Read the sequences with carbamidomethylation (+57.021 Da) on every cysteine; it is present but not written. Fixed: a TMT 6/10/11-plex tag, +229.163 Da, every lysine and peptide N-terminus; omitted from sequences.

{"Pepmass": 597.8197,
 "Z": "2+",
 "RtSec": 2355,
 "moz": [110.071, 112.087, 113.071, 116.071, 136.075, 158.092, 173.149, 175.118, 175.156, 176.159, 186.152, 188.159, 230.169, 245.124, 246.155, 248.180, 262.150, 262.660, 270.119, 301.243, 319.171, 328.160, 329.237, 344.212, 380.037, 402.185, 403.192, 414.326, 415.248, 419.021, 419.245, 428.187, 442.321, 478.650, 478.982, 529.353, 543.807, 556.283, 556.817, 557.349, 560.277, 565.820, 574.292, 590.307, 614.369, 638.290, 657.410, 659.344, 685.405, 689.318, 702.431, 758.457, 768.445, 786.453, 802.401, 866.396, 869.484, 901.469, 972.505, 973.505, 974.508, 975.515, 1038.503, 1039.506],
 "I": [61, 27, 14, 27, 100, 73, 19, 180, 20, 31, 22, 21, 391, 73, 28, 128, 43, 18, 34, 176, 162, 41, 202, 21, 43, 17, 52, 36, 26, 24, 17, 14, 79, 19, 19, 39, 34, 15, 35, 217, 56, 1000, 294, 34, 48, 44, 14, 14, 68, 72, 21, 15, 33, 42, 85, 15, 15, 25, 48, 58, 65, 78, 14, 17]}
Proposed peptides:
#1 VIDGATM[Oxidation]SR (prob. 0.99)
Modifications: oxidation on M7; Molecular formula: C46[13C]4H88N13[15N]O17S; Monoisotopic mass: 1193.6277 Da; Mass error: -2.4 ppm; Bond coverage: 8 of 8; Protein match: Lipoamide acyltransferase component of branched-chain alpha-keto acid dehydrogenase complex, mitochondrial (Dbt, P53395); Position in protein: 454-462; Observed mass: 1193.625 Da; Stretches of unproven order: none
Marked peaks:
y1 175.118
y2 262.150
y6 638.290
y8 866.396
b1 329.237
b2 442.321
b3 557.349
b4 614.369
b5 685.405
b6 786.453
y1-NH3 158.092
y2-NH3 245.124
y6-CH4SO 574.292
y7-CH4SO 689.318
y8-CH4SO 802.401
b6-H2O 768.445
b7-CH4SO 869.484
a1 301.243
a2 414.326
a3 529.353
a5 657.410
a6 758.457
precursor-CH4SO 2+ 565.820
immonium R-NH3 112.087
tag ion 230.169

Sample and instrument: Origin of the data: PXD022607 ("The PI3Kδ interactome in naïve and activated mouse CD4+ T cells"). The sample analysed here came from Mus musculus. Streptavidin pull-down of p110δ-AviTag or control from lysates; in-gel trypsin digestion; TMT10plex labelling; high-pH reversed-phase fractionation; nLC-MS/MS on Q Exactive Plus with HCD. Sample details: material: CD4+ T cell blasts; extract: streptavidin affinity purification; mixed: p110δ-AviTag vs control pull-down, unstimulated vs TCR-stimulated. Digestion: trypsin. The fragmentation method was HCD, and the measurements were made on Q Exactive Plus.